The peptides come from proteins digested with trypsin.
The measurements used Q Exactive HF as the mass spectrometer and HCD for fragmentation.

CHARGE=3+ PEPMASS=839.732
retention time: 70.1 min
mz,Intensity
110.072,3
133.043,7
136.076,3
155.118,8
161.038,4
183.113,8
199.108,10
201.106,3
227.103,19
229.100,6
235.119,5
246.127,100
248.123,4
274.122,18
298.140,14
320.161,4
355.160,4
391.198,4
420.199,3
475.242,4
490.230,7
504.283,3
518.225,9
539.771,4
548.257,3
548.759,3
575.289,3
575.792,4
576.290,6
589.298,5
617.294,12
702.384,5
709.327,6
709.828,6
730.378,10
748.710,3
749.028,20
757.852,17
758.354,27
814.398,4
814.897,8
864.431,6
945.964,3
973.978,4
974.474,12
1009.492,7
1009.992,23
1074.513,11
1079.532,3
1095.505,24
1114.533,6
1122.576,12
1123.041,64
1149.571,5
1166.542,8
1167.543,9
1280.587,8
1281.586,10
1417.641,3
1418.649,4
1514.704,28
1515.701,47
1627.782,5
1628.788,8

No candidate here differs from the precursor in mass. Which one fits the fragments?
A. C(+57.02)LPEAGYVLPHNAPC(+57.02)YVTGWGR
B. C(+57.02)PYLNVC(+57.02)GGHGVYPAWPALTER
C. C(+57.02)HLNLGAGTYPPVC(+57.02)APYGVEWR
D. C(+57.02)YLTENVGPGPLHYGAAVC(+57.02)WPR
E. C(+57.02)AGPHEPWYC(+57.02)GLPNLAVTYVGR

Candidate A, C(+57.02)LPEAGYVLPHNAPC(+57.02)YVTGWGR.

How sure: secure
Fragment matches: 246.13: a2 | 1515.70: y13 M+1 | 1514.70: y13 | 758.35: y13++ M+1 | 1095.51: y9 | 274.12: b2 | 757.85: y13++ | 298.14: int. PEA | 617.29: int. PEAGYV | 1281.59: y11 M+1 | 1167.54: y10 M+1 | 518.23: int. PEAGY | 1166.54: y10 | 1280.59: y11 | 1628.79: y14 M+1 | 814.90: y14++ M+1 | 1009.49: y18++ | 133.04: a1 | 576.29: y5 | 709.83: y12++ M+1 | 709.33: y12++ | 1627.78: y14 | 1418.65: y12 M+1 | 973.98: y17++ | 391.20: int. AGYV | 475.24: y4 | 320.16: int. GYV | 355.16: int. PEAG | 814.40: y14++ | 420.20: int. PHNA | 136.08: Y immonium | 548.76: y9++ M+1 | 1417.64: y12 | 548.26: y9++ | 110.07: H immonium